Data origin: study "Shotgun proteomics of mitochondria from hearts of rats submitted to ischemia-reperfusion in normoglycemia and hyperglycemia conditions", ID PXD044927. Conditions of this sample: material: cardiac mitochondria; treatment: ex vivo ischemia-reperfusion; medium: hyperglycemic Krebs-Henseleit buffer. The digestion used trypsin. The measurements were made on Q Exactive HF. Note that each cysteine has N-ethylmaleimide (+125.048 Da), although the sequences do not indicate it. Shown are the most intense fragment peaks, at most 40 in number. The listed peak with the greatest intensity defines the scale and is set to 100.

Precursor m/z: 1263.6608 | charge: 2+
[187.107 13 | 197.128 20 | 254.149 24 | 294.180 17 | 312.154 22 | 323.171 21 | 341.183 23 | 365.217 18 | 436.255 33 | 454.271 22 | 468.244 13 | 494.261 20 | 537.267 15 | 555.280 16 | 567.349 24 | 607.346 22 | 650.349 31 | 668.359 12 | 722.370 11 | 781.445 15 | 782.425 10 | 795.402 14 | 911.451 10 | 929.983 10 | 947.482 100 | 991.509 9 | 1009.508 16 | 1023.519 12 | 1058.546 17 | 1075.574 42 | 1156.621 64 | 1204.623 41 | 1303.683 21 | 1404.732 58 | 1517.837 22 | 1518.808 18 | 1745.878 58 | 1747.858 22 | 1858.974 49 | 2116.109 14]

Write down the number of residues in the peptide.
Length: 22 residues.

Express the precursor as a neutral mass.
Mass (neutral) 2525.307 Da, computed as (m/z − 1.00728) × 2.

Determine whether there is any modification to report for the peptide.
No, none to report.

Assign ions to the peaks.
a2 = 187.107 | int. VP = 197.128 | int. PVG = 254.149 | y2 = 294.180 | b3 = 312.154 | int. PVGS = 341.183 | y3 = 365.217 | b5 = 468.244 | y4 = 494.261 | b6-H2O = 537.267 | b6 = 555.280 | int. PVGSII = 567.349 | y5 = 607.346 | b7-H2O = 650.349 | b7 = 668.359 | y6 = 722.370 | b8 = 781.445 | y15 2+ = 929.983 | y8 = 947.482 | b9 = 1009.508 | y18 2+ = 1058.546 | y9 = 1075.574 | y20 2+ = 1156.621 | y10 = 1204.623 | y11 = 1303.683 | y12 = 1404.732 | y13 = 1517.837 | y14 = 1745.878 | y15 = 1858.974 | y18 = 2116.109

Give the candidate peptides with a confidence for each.
  DVPVGSIICITVEKPQDIEAFK (high)

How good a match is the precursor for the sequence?
The calculated m/z equals 1263.6616; accordingly, the error equals -0.7 ppm.

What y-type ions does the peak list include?
y2, y3, y4, y5, y6, y8, y9, y10, y11, y12, y13, y14, y15, y18 and y20.

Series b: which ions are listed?
b3, b5, b6, b7, b8 and b9.

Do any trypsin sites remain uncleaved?
Count: 0.